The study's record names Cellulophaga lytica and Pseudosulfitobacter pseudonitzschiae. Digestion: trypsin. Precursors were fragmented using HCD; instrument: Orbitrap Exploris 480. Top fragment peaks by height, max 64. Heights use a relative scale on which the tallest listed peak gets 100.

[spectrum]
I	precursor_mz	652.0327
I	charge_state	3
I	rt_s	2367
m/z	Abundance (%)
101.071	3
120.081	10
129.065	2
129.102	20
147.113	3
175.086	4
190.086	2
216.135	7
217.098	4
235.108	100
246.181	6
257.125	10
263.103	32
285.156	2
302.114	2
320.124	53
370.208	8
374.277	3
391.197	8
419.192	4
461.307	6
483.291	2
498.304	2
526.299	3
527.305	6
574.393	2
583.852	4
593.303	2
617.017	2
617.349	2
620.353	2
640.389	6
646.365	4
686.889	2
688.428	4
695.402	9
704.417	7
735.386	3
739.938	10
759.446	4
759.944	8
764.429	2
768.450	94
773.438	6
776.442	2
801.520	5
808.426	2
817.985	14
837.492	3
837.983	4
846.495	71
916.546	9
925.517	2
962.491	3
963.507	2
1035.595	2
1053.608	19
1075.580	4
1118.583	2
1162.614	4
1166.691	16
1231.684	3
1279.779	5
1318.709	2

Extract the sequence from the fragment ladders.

The precursor appears at m/z 652.0327 with charge 3+; its neutral mass is 1953.076 Da.

With water plus a proton (19.018) as the starting point, the y ladder from the C-terminus reads:
y1 147.113: +128.095 = K
y2 246.181: +99.068 = V
y3 374.277: +128.096 = K
y4 461.307: +87.030 = S
y5 574.393: +113.086 = L/I
y7 801.520: +227.127 = a mass that would fit A + R, or L/I + N, or Q + V
y8 916.546: +115.026 = D
y9 1053.608: +137.062 = H
y10 1166.691: +113.083 = L/I
y11 1279.779: +113.088 = L/I
End of the y ladder to MH+: 674.30 = residues not identified by this step

Reading from the N-terminal end, the b series starts at a proton (1.007):
b2 263.103: +262.096 = a mass that would fit D + F, or M + M
b3 320.124: +57.021 = G
b4 419.192: +99.068 = V

Joining the ladders at b 419.192 and y 1279.779: 256.12 = tentatively Q + Q

Result: (262.096 Da)GV(256.12 Da)LLHD(227.127 Da)LSKVK, incomplete where a mass is shown. Each L may be isoleucine.

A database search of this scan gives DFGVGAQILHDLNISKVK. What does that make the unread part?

Gap 262.096 -> DF (262.095)
Gap 256.12 -> GAQ (256.117)
Gap 227.127 -> LN (227.127)
The peptide's calculated mass is 1953.068 Da.

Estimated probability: 0.99
Ions assigned: 101.071 [immonium Q] | 120.081 [immonium F] | 129.065 [GA internal] | 129.102 [y1-18] | 147.113 [y1] | 216.135 [SK internal] | 235.108 [a2] | 246.181 [y2] | 257.125 [GAQ internal] | 263.103 [b2] | 285.156 [GVGA internal] | 302.114 [b3-18] | 320.124 [b3] | 370.208 [GAQI internal] | 374.277 [y3] | 391.197 [a4] | 419.192 [b4] | 461.307 [y4] | 527.305 [y9^2] | 574.393 [y5] | 583.852 [y10^2] | 640.389 [y11^2] | 704.417 [y12^2] | 739.938 [y13^2] | 759.446 [y14-18^2] | 759.944 [y14-17^2] | 768.450 [y14^2] | 801.520 [y7] | 817.985 [y15^2] | 837.492 [y16-18^2] | 837.983 [y16-17^2] | 846.495 [y16^2] | 916.546 [y8] | 1035.595 [y9-18] | 1053.608 [y9] | 1166.691 [y10] | 1279.779 [y11]